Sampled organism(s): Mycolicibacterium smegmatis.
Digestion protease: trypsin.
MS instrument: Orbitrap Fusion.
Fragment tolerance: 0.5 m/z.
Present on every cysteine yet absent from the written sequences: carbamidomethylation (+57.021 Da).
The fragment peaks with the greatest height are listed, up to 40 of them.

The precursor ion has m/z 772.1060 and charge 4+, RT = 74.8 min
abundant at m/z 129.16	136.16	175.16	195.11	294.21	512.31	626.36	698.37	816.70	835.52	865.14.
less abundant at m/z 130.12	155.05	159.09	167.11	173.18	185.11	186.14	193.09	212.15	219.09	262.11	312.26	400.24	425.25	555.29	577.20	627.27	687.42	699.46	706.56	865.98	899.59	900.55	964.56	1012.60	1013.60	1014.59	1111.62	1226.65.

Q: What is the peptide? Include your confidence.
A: HVFNALGDCLDDPGYGKDFEHWSIHR (almost certain)

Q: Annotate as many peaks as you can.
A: y1 +R at 175.16 | y2 +H at 312.26 | y3 +I at 425.25 | y4 +S at 512.31 | y5 +W at 698.37 | y6 +H at 835.52 | y7 +E at 964.56 | y8 +F at 1111.62 | y9 +D at 1226.65 | y11^2 +GK at 706.56 | y13^2 +GY at 816.70 | y14^2 +P at 865.14 | y14^3 at 577.20 | b3^2 +HVF at 193.09 | y2-18 at 294.21 | b2-18 at 219.09 | b10-18^2 at 555.29 | imm(Y) at 136.16 | imm(W) at 159.09 | y5 13C at 699.46

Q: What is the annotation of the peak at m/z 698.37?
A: That's y5 at m/z 698.37, in other words the last 5 residues (WSIHR), charge 1+.

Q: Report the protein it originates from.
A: ATP synthase subunit beta (atpD, A0R200), residues 97 to 122.